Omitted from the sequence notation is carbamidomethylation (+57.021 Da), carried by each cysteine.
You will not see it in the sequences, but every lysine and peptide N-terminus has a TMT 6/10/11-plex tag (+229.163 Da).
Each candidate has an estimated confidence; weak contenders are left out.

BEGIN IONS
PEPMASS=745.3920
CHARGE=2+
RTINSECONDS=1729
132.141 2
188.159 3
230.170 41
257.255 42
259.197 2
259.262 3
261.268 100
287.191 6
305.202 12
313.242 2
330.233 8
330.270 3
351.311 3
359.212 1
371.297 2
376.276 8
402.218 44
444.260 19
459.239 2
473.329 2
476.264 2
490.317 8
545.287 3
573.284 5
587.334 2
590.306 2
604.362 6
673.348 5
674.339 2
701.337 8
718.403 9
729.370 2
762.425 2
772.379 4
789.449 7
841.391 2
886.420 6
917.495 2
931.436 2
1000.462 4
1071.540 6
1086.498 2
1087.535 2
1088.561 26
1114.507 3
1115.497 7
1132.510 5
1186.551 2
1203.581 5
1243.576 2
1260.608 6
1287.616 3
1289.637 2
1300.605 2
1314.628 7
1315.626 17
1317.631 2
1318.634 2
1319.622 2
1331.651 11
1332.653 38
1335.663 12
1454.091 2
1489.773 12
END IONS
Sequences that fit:
1. GN[Deamidated]GNQANNNK	almost certain
PTMs: deamidation on N2
Theoretical neutral mass: 1488.7687 Da
Matched intensity: 40%
Bond coverage: 9 of 9
Source protein: Uncharacterized protein (MGAL_10B012054, A0A8B6F1R7)
Residues: 327-336
Neutral mass: 1488.769 Da
Order not fixed by the main ion series: none
Explained peaks: intact tag (230.170), a1 (259.197), b1 (287.191), y1 (376.276), b2 (402.218), b3 (459.239), y2 (490.317), a4 (545.287), b4 (573.284), y3-17 (587.334), y3 (604.362), a5 (673.348), b5 (701.337), y4 (718.403), b6 (772.379), y5 (789.449), b7 (886.420), y6 (917.495), b8 (1000.462), y8-17 (1071.540), y8 (1088.561), b9 (1114.507), y9 (1203.581), p (1489.773)

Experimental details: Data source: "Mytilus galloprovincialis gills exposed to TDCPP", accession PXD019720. The origin of the sample is Mytilus galloprovincialis. Sample details: run type: fraction series; material: gills; mixed conditions: control, solvent control (acetone) and TDCPP 10 µg/L at 7 and 28 days; extract: high pH reversed-phase peptide fraction; fraction: fraction 2. The sample was digested using trypsin. MS used: LTQ Orbitrap Elite.